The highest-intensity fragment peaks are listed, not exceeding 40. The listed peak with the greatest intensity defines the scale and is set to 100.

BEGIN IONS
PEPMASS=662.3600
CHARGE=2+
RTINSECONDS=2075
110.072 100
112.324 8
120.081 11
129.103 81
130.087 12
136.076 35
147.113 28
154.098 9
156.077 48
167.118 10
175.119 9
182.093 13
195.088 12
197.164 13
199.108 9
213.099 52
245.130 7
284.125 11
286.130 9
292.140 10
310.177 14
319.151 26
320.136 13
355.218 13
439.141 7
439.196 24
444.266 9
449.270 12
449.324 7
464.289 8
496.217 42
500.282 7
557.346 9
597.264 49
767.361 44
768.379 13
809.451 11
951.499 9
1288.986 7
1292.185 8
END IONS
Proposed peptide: KMLALGITGPEGH (99%)
Intensity explained: 52%
Protein: Dihydropyrimidinase (DPYS, Q14117)
Position in protein: 205-217
Neutral mass: 1322.705 Da
Order not shown by the fragments: K1-L3, G6-I7, P10-E11
Fragment matches:
110.072  immonium H
213.099  y2
597.264  y6
156.077  y1
767.361  y8
496.217  y5
439.196  y4
355.218  b3-H2O
195.088  y2-H2O
284.125  internal GPE
444.266  b4
557.346  b5
951.499  y10
245.130  internal ML

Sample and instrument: In terms of species, the sample is from Homo sapiens. The experiment used HCD for fragmentation.